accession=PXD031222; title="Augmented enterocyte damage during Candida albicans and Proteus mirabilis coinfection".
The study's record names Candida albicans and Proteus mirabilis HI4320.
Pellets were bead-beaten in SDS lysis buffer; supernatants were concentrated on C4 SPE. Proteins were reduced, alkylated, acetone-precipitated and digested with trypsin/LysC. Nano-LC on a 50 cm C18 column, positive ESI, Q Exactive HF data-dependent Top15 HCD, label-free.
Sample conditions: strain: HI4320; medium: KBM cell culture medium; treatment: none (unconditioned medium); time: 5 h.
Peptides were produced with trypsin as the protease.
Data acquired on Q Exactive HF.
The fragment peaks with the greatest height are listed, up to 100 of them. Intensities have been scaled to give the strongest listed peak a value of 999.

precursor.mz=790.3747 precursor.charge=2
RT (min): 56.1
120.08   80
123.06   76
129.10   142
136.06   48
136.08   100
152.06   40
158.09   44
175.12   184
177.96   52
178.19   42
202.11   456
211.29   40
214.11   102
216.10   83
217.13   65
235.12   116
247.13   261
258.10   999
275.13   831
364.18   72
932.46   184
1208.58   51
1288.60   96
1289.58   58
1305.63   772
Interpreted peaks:
* 175.12 = y1
* 932.46 = y8
* 1208.58 = y10
* 1305.63 = y11
* 275.13 = b2
* 158.09 = y1-NH3
* 1288.60 = y11-NH3
* 247.13 = a2
* 235.12 = internal HP
* 120.08 = Imm-F
Call: HHPFEGVLNNMER
P(correct): 90%
Close rivals: nothing close
Chemical formula: C68H102N22O20S
Monoisotopic mass: 1578.7361 Da
Error: -0.8 ppm
Matched intensity: 52%
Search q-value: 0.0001
Taxon: Proteus mirabilis